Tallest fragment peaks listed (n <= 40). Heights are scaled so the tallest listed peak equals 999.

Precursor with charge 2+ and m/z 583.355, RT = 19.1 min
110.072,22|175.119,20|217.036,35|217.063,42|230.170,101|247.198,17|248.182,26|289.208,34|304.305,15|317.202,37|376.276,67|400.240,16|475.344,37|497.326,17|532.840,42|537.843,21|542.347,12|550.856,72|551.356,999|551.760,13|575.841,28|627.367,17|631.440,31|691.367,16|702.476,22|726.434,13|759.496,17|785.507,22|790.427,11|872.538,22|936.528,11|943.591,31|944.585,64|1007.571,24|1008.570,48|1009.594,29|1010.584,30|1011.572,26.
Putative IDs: {"[TMT6plex]-SM[Oxidation]AGVVK[TMT6plex]": "high, 90%"}
Molecular formula: C45[13C]8H94N10[15N]2O14S
Calculated mass: 1164.6942 Da
Intensity explained: 68%
Backbone bonds with an ion: 5 of 6
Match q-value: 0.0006
Order taken from the database: G4-V5
Identified fragments: cleaved tag 230.170, a1 289.208, b1 317.202, y1 376.276, b2-CH4SO 400.240, y2 475.344, parent-CH4SO++ 551.356, b5-CH4SO 627.367, y4 631.440, b5 691.367, y5 702.476, b6-CH4SO 726.434, y6-CH4SO 785.507, b6 790.427

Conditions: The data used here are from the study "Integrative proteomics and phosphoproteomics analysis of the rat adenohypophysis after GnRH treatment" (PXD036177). Species sampled: Rattus norvegicus. Sample details: material: adenohypophysis; multiplexed conditions: negative control and GnRH (gonadorelin) treated. The peptides result from digestion with trypsin. Spectra were recorded on Q Exactive HF using HCD fragmentation.